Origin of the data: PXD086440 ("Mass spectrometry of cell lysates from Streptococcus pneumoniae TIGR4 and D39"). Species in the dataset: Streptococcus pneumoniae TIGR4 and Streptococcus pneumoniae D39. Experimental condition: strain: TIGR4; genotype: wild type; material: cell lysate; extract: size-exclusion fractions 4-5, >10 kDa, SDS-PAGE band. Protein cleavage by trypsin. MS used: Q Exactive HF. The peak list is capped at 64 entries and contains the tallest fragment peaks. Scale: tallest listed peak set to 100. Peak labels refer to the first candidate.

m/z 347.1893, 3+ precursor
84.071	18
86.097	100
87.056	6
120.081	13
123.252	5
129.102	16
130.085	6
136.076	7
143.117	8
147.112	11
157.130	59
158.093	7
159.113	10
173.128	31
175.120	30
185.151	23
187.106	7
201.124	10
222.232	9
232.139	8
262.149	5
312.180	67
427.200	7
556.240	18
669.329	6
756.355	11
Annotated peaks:
ion	m/z
imm L/I	86.097
a2	157.130
y1-NH3	158.093
internal-VS-CO	159.113
y1	175.120
internal-VS	187.106
y2	312.180
y3	427.200
y4	556.240
y5	669.329
y6	756.355
Assignment: AIVSIEDHR
Estimated probability: 99%
Formula: C44H74N14O15
Theoretical neutral mass: 1038.5458 Da
Intensity explained: 65%
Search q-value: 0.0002